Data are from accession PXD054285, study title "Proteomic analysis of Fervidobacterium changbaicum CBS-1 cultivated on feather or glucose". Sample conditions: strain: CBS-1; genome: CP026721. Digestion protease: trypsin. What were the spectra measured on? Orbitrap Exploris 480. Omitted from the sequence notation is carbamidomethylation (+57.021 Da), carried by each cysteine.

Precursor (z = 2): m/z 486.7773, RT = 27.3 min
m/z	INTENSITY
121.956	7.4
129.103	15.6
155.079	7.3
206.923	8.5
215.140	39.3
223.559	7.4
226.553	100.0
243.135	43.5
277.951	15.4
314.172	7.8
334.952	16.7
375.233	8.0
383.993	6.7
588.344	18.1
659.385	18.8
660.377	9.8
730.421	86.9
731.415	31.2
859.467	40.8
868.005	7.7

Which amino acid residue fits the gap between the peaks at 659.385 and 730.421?
A difference of 71.036 is observed; it matches alanine (A), residue mass 71.037.

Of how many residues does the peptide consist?
Residue count: 9.

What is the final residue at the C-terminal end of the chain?
R (arginine).

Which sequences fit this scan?
1. IEAANVVTR [high, 99%]

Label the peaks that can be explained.
a2 at 215.140; b2 at 243.135; b3 at 314.172; y3 at 375.233; y5 at 588.344; y6 at 659.385; y7 at 730.421; y8 at 859.467

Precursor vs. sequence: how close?
The error is +0.1 ppm, given a calculated m/z of 486.7773.

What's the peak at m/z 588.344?
m/z 588.344 is labelled y5, which refers to the last 5 residues (NVVTR), charge 1+.